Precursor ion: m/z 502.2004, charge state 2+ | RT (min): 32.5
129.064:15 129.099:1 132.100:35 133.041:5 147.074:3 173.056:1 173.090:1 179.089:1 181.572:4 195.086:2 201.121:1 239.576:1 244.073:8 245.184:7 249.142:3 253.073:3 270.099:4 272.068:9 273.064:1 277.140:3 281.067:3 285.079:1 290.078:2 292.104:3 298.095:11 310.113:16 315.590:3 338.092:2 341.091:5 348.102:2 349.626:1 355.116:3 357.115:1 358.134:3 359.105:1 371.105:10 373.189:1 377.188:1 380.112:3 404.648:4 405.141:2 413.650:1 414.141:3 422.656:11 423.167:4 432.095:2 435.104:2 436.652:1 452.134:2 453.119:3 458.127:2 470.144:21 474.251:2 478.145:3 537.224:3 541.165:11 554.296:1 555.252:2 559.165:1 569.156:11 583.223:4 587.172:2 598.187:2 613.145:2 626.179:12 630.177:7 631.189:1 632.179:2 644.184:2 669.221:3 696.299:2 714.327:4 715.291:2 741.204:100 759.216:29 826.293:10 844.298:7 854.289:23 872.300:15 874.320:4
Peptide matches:
1. EC(cam)C(cam)HGDLL (prob. 99%)
Elemental formula: C39H62N12O15S2
Bond coverage: 6 of 7
Precursor neutral mass: 1002.386 Da
Order not shown by the fragments: E1-C2
Peak annotations: 132.100 = y(1), 133.041 = imm(C(cam)), 173.056 = int GD, 195.086 = int HG, 245.184 = y(2), 270.099 = int C(cam)H-CO, 272.068 = b(2)-H2O, 285.079 = b(4)-H2O²⁺, 290.078 = b(2), 298.095 = int C(cam)H, 310.113 = int HGD, 355.116 = int C(cam)HG, 371.105 = b(6)-H2O²⁺, 380.112 = b(6)²⁺, 432.095 = b(3)-H2O, 436.652 = b(7)²⁺, 458.127 = int C(cam)C(cam)H, 470.144 = int C(cam)HGD, 554.296 = y(5), 569.156 = b(4)-H2O, 587.172 = b(4), 626.179 = b(5)-H2O, 644.184 = b(5), 714.327 = y(6), 741.204 = b(6)-H2O, 759.216 = b(6), 854.289 = b(7)-H2O, 872.300 = b(7)

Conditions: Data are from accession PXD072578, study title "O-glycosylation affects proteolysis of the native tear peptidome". The sample originates from Homo sapiens. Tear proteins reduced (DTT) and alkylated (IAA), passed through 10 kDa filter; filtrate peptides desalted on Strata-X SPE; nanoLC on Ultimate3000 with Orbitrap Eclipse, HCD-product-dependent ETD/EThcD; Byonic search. Conditions of this sample: material: tear fluid; extract: endogenous peptides (10 kDa filtrate). Which protease was used? None; the peptides were measured undigested. Acquisition details: instrument Orbitrap Eclipse, fragmentation HCD.